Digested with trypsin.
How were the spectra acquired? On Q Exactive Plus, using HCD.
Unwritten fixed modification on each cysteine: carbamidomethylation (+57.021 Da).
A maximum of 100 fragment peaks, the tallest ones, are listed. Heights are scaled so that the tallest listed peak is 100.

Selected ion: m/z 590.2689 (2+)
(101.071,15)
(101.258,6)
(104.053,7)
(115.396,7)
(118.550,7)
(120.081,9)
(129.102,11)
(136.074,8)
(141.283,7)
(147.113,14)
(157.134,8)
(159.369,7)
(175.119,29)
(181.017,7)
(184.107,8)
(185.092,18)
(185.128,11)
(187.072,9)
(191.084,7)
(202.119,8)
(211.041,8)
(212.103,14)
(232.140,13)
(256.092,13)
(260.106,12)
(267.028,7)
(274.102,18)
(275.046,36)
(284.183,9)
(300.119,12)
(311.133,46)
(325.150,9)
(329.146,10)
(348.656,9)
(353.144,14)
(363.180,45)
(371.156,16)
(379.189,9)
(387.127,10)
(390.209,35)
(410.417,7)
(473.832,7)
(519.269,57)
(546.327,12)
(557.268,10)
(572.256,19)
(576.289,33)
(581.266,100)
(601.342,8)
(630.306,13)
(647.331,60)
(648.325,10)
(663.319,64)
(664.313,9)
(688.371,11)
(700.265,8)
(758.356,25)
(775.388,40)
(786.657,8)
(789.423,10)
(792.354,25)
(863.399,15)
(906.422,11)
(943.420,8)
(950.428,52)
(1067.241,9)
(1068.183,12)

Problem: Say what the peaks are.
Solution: 175.12: y1+ | 363.18: y3+ | 519.27: y5+ | 647.33: y6+ | 775.39: y7+ | 906.42: y8+ | 187.07: b2+ | 274.10: b3+ | 630.31: y6-NH3+ | 758.36: y7-NH3+ | 256.09: b3-H2O+ | 387.13: b4-H2O+ | 700.27: b7-H2O+ | 581.27: p-H2O++ | 101.07: imm Q | 104.05: imm M

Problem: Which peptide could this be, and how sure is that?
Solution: EGSMQQGVGMR (prob. 0.99)

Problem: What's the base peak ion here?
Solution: Assignment for m/z 581.266: p-H2O++, i.e. the whole peptide after loss of water.